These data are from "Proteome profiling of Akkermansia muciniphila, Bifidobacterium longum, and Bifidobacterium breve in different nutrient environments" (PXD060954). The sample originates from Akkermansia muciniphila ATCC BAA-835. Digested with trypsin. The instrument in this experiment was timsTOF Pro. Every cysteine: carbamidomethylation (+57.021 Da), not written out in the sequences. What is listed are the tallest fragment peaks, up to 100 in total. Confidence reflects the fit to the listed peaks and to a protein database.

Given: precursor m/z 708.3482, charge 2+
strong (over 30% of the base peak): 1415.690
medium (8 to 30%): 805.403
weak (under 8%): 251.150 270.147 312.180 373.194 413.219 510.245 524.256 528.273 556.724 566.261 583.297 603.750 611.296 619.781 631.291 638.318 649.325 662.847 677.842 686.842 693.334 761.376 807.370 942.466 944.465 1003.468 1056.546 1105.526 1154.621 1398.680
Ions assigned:
- 312.18: y2
- 413.22: y3
- 805.40: y7
- 942.47: y8
- 528.27: y9²⁺
- 1154.62: y10
- 611.30: b5
- 1003.47: b9
- 649.33: y11-NH3²⁺
- 761.38: b7-H2O
- 583.30: a5
- 1415.69: prec
Leading candidate: TCVLHPASHTHR (confidence 99%)
Mods: only the fixed ones; Chemical formula: C59H94N22O17S; Calculated mass: 1414.6888 Da; Mass error: -4.9 ppm; Bond coverage: 6 of 11; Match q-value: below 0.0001; Protein match: O-acetylhomoserine/O-acetylserine sulfhydrylase (Amuc_0790, B2UQ89); Protein positions: 381-392; Organism: Akkermansia muciniphila; Observed mass: 1414.682 Da; Order not fixed by the main ion series: T1-C2, P6-H9, H11-R12